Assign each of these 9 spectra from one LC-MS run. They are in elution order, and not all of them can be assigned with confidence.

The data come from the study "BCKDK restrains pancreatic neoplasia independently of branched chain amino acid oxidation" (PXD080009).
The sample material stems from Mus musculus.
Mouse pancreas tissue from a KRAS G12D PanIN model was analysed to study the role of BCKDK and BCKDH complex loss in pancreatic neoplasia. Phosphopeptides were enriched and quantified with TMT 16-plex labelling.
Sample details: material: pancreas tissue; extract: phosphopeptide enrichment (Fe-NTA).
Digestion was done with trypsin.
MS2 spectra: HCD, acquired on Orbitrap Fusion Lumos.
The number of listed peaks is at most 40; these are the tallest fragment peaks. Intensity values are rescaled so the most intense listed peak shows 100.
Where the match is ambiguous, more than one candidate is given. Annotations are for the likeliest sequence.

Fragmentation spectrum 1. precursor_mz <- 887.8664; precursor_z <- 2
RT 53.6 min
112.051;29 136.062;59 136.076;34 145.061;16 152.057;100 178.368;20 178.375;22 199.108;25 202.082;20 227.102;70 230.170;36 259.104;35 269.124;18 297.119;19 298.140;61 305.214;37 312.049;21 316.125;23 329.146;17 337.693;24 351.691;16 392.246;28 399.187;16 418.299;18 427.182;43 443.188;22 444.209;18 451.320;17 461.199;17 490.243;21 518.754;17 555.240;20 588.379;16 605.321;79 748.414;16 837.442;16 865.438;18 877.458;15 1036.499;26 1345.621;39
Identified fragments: 392.246 is b1 +[TMTpro]-S, 145.061 is y2-H2O, 202.082 is y3-H2O, 259.104 is y4-H2O, 316.125 is y5-H2O, 605.321 is b4-H3PO4, 865.438 is b6-H3PO4, 1036.499 is b9-H3PO4, 136.076 is imm Y, 305.214 is cleaved tag
First choice: [TMTpro]-SSGS[Phospho]PYGGGYGSGGGSG
ID confidence: 70%

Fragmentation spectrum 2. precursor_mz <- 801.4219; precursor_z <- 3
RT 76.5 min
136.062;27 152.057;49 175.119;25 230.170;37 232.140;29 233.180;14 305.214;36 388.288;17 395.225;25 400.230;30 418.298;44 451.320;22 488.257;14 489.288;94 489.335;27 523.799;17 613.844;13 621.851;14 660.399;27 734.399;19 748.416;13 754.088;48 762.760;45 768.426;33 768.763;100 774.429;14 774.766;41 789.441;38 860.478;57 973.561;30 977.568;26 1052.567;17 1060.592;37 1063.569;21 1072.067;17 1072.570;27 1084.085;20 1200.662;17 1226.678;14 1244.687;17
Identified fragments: 175.119 is y1 +R, 232.140 is y2 +G, 977.568 is y6, 489.288 is y6^2, 418.298 is b1 +[TMTpro]-L, 489.335 is b2 +A, 660.399 is b4 +GN, 789.441 is b5 +E, 860.478 is b6 +A, 973.561 is b7 +L, 1060.592 is b8 +S, 523.799 is y7-H3PO4^2, 1244.687 is y9-H3PO4, 768.763 is parent-H3PO4^3, 305.214 is cleaved tag
First choice: [TMTpro]-LAGNEALSPTS[Phospho]PSK[TMTpro]EGR
ID confidence: 98%
Error: -2.5 ppm

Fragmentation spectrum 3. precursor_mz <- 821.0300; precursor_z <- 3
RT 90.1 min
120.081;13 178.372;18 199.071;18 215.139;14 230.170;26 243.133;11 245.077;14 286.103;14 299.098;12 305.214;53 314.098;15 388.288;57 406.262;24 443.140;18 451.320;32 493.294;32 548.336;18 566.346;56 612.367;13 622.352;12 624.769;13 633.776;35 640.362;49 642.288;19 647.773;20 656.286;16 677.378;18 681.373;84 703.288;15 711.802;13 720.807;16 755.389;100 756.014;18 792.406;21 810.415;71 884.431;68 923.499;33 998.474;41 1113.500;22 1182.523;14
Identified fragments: 566.346 is y2 +K[TMTpro]D, 681.373 is y3 +D, 810.415 is y4 +E, 923.499 is y5 +L, 406.262 is b1 +[TMTpro]-T, 493.294 is b2 +S, 640.362 is b3 +F, 755.389 is b4 +D, 884.431 is b5 +E, 998.474 is b6 +N, 1113.500 is b7 +D, 548.336 is y2-H2O, 792.406 is y4-H2O, 622.352 is b3-H2O, 1182.523 is b8-H3PO4, 612.367 is a3, 215.139 is int EL-CO, 243.133 is int EL, 245.077 is int DE, 677.378 is int EDK[TMTpro], 120.081 is imm F, 305.214 is cleaved tag
First choice: [TMTpro]-TSFDENDS[Phospho]EELEDK[TMTpro]D
ID confidence: 99%
Error: -1.3 ppm

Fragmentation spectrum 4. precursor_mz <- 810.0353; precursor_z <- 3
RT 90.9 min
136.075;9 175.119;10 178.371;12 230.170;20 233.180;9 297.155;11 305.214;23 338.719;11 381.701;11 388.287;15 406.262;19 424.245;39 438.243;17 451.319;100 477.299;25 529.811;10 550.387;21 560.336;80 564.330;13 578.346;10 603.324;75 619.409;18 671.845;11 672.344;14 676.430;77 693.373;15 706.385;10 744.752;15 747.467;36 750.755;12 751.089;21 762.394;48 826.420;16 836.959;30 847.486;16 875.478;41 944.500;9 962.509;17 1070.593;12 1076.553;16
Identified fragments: 451.319 is y1 +K[TMTpro], 550.387 is y2 +V, 406.262 is b1 +[TMTpro]-T, 477.299 is b2 +A, 564.330 is b3 +S, 693.373 is b4 +E, 619.409 is y3-H3PO4, 676.430 is y4-H3PO4, 338.719 is y4-H3PO4^2, 747.467 is y5-H3PO4, 762.394 is b5-H3PO4, 875.478 is b6-H3PO4, 962.509 is b7-H3PO4, 1076.553 is b8-H3PO4, 305.214 is cleaved tag
First choice: [TMTpro]-TASES[Phospho]ISNLS[Phospho]EAGS[Phospho]VK[TMTpro]
ID confidence: 99%
Error: -1.2 ppm

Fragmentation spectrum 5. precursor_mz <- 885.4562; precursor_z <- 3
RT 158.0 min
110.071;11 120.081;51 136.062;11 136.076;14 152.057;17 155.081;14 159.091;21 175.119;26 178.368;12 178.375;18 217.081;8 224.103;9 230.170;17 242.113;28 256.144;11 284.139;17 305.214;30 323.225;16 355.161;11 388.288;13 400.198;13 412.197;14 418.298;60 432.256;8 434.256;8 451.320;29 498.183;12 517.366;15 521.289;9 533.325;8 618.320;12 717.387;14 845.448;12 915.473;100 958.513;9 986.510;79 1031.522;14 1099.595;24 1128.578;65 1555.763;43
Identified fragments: 175.119 is y1 +R, 618.320 is y5, 717.387 is y6 +V, 845.448 is y7 +Q, 1031.522 is y8 +W, 1128.578 is y9 +P, 1555.763 is y13, 418.298 is b1 +[TMTpro]-I, 517.366 is b2 +V, 915.473 is b6, 986.510 is b7 +A, 1099.595 is b8 +I, 400.198 is y3-H2O, 958.513 is a7, 155.081 is int PG, 224.103 is int PGS-H2O, 242.113 is int PGS, 256.144 is int WP-CO, 284.139 is int WP, 412.197 is int PWQ, 159.091 is imm W, 305.214 is cleaved tag
First choice: [TMTpro]-IVN[Ammonia-loss]GEDAIPGSWPWQVSLQDR
ID confidence: 70%

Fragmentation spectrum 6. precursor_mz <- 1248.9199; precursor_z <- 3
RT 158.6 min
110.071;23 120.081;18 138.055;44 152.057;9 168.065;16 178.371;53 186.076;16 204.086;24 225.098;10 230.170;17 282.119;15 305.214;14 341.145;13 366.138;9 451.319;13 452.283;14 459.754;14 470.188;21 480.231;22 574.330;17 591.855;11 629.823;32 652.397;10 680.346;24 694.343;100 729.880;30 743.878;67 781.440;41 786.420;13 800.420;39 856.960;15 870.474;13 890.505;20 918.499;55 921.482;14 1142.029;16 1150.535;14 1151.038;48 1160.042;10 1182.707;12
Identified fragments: 452.283 is b1 +[TMTpro]-F, 652.397 is b3 +LS, 781.440 is b4 +E, 918.499 is b5 +H, 459.754 is b5^2, 629.823 is b9^2, 694.343 is b10^2 +E, 743.878 is b11^2 +V, 800.420 is b12^2 +L, 856.960 is b13^2 +L, 921.482 is b14^2 +E, 890.505 is a5, 225.098 is int HS, 282.119 is int GHS, 341.145 is int PGGE, 470.188 is int PGGEE, 110.071 is imm H, 120.081 is imm F, 305.214 is cleaved tag
First choice: [TMTpro]-FLSEHPGGEEVLLEQAGADATESFEDVGHSPDA
ID confidence: 90%
Error: -0.6 ppm

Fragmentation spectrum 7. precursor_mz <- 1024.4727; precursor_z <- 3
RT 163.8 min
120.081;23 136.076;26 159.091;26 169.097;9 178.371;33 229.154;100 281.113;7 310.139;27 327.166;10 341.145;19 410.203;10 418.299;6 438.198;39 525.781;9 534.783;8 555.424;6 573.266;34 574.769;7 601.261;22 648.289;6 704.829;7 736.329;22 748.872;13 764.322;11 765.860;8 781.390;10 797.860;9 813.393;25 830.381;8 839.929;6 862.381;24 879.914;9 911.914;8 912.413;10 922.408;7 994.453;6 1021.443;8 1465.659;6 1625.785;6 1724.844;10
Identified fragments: 229.154 is y2 +PL, 418.299 is b1 +[TMTpro]-L, 574.769 is b6^2, 648.289 is b7^2 +M[Oxidation], 704.829 is b8^2 +I, 1465.659 is b9 +G, 797.860 is b10^2 +E, 862.381 is b11^2 +E, 911.914 is b12^2 +V, 525.781 is b6-H3PO4^2, 748.872 is b10-H3PO4^2, 1625.785 is b11-H3PO4, 813.393 is b11-H3PO4^2, 1724.844 is b12-H3PO4, 169.097 is int AP, 310.139 is int PPD, 341.145 is int PDQ, 438.198 is int PPDQ, 601.261 is int PPDQY, 764.322 is int PPDQYY, 136.076 is imm Y, 159.091 is imm W, 912.413 is b12^2 iso1
First choice: [TMTpro]-LRS[Phospho]YEDM[Oxidation]IGEEVPPDQYYWAPL
ID confidence: 90%
Error: -1.1 ppm

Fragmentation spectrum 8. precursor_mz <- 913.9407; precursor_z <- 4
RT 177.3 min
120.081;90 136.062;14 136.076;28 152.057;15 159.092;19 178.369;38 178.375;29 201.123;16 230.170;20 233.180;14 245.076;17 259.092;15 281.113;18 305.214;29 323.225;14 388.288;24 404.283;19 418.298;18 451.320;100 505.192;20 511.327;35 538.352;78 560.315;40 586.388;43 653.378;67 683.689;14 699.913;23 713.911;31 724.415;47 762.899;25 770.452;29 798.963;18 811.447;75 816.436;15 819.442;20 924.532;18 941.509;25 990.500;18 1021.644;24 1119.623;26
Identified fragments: 451.320 is y1 +K[TMTpro], 538.352 is y2 +S, 653.378 is y3 +D, 724.415 is y4 +A, 811.447 is y5 +S, 924.532 is y6 +L, 404.283 is b1 +[TMTpro]-V, 762.899 is b10^2, 819.442 is b11^2 +L, 586.388 is b3-H3PO4, 1119.623 is b7-H3PO4, 560.315 is b7-H3PO4^2, 713.911 is b10-H3PO4^2, 770.452 is b11-H3PO4^2, 798.963 is b12-H3PO4^2, 990.500 is b15-H3PO4^2, 201.123 is int LS, 245.076 is int ED, 505.192 is int PYED, 120.081 is imm F, 136.076 is imm Y, 305.214 is cleaved tag
First choice: [TMTpro]-VLS[Phospho]PLRS[Phospho]PPLLGSES[Phospho]PYEDFLSADSK[TMTpro]
ID confidence: 90%
Runners-up: [TMTpro]-VLS[Phospho]PLRS[Phospho]PPLLGS[Phospho]ESPYEDFLSADSK[TMTpro] (confidence 10%)
Error: -2.1 ppm

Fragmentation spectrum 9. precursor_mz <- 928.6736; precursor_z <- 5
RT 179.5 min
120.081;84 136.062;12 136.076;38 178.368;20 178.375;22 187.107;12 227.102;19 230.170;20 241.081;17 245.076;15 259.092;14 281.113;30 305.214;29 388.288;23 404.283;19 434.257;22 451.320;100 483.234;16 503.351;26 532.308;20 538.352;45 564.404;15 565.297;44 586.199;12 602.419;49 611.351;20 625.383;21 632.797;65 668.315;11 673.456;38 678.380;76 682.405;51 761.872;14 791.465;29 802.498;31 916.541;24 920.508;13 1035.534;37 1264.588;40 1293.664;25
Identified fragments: 451.320 is y1 +K[TMTpro], 611.351 is y2 +C[Carbamidomethyl], 483.234 is y5^2 +C[Carbamidomethyl]GH, 1264.588 is y7 +P[Oxidation]W, 632.797 is y7^2, 668.315 is y8^2 +A, 404.283 is b1 +[TMTpro]-V, 503.351 is b2 +V, 602.419 is b3 +V, 673.456 is b4 +A, 802.498 is b5 +E, 916.541 is b6 +N, 1293.664 is b9 +FDD, 241.081 is int EE-H2O, 245.076 is int ED, 259.092 is int EE, 120.081 is imm F, 136.076 is imm Y, 305.214 is cleaved tag
First choice: [TMTpro]-VVVAENFDDIVNEEDK[TMTpro]DVLIEFYAP[Oxidation]WC[Carbamidomethyl]GHC[Carbamidomethyl]K[TMTpro]
ID confidence: 40%